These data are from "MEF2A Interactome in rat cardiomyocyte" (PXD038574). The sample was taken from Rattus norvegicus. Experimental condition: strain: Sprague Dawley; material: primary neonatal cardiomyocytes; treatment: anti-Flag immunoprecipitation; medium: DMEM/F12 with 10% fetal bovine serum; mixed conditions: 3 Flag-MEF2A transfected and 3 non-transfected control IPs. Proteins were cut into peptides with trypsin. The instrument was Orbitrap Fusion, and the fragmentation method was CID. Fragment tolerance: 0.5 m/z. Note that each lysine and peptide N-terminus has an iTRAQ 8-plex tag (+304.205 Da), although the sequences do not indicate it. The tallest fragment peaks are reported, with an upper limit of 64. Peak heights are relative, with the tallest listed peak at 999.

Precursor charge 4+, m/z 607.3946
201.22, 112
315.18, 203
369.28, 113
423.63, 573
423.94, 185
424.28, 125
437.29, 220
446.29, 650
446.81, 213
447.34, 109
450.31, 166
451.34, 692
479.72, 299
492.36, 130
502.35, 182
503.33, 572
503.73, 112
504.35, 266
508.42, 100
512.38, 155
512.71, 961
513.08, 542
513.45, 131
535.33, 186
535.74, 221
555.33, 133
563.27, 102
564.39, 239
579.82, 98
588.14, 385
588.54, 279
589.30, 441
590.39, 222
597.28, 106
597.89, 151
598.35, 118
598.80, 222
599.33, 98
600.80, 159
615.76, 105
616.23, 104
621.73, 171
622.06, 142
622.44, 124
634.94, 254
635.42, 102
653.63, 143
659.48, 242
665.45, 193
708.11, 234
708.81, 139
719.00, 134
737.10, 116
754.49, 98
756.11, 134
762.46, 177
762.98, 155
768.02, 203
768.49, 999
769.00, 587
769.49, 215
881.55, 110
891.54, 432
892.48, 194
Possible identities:
  KKVPAVPETLK 98%
Modifications: only the fixed ones
Formula: C84[13C]28H196N26[15N]4O27
Precursor mass error: -8.8 ppm
Matched intensity: 35%
Backbone bonds with an ion: 7 of 10
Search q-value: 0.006
Neutral mass: 2425.549 Da
Stretches of unproven order: K2-V3, P4-A5, P7-E8
Labelled peaks:
369.28 b1++
446.29 y5++
451.34 y1
512.71 b6+++
564.39 y2
579.82 y8++
588.14 b8+++
634.94 b3++
665.45 y3
719.00 b5++
768.49 b6++
881.55 b8++
891.54 y5
892.48 y5 isotope